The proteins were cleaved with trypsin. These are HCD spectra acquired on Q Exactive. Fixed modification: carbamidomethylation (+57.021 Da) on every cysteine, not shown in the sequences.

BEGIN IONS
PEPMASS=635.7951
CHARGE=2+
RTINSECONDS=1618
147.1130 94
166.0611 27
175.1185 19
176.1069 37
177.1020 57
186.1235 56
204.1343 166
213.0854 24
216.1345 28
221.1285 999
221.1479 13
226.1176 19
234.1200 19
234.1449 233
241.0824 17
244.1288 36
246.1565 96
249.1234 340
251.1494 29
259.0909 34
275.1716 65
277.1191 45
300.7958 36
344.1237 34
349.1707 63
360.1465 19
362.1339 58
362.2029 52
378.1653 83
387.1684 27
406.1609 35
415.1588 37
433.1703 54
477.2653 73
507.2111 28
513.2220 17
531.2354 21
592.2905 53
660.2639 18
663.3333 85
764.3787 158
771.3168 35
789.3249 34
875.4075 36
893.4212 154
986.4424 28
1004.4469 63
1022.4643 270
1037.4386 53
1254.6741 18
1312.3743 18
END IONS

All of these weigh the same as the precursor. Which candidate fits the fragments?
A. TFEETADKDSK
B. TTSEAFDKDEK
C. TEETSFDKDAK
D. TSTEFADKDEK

Option A. Matches among the b and y ions: 13 for A, 1 for B, 2 for C and 1 for D.

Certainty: very high, 99%
Assigned peaks: 221.13 [a2] | 249.12 [b2] | 1022.46 [y9] | 234.14 [y2] | 764.38 [y7] | 893.42 [y8] | 147.11 [y1] | 663.33 [y6] | 378.17 [b3] | 477.27 [y4] | 349.17 [y3] | 1004.45 [y9-H2O] | 1037.44 [b9] | 592.29 [y5] | 277.12 [internal FE] | 244.13 [internal DK] | 875.41 [y8-H2O] | 406.16 [internal FEE] | 259.09 [internal EE] | 216.13 [y2-H2O] | 507.21 [b4] | 241.08 [internal EE-H2O]